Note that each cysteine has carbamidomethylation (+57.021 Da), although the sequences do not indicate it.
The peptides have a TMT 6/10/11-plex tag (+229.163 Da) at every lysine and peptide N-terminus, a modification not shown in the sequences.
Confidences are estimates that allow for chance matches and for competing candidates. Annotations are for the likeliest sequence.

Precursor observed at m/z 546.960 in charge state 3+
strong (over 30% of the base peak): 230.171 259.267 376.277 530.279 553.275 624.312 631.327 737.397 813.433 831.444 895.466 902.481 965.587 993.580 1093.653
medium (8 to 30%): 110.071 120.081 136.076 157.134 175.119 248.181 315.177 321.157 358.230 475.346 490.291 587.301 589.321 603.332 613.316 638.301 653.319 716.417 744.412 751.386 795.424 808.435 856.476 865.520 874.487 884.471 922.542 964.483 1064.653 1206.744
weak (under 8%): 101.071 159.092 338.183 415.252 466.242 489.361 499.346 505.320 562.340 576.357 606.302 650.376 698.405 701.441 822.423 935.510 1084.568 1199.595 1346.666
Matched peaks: [(175.12, "y1"), (338.18, "y2"), (466.24, "y3"), (553.28, "y4"), (624.31, "y5"), (737.40, "y6"), (808.44, "y7"), (895.47, "y8"), (358.23, "b1"), (415.25, "b2"), (530.28, "b3"), (631.33, "b4"), (744.41, "b5"), (831.44, "b6"), (902.48, "b7"), (321.16, "y2-NH3"), (606.30, "y5-H2O"), (613.32, "b4-H2O"), (813.43, "b6-H2O"), (884.47, "b7-H2O"), (603.33, "a4"), (716.42, "a5"), (874.49, "a7"), (101.07, "immonium Q"), (136.08, "immonium Y"), (230.17, "intact tag")]
Rank 1: QGDTLSAIASQYR
Probability: 0.99
Theoretical neutral mass: 1637.8576 Da
Matched intensity: 57%
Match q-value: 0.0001
Measured neutral mass: 1637.858 Da
Order taken from the database: none

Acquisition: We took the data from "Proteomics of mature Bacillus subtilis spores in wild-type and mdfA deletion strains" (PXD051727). Material from Bacillus subtilis PY79 was analysed. The sample: strain: PY79; material: mature spores; extract: high pH reversed-phase peptide fraction; fraction: 3. Peptides were generated by digestion with trypsin. These spectra were measured on Orbitrap Fusion.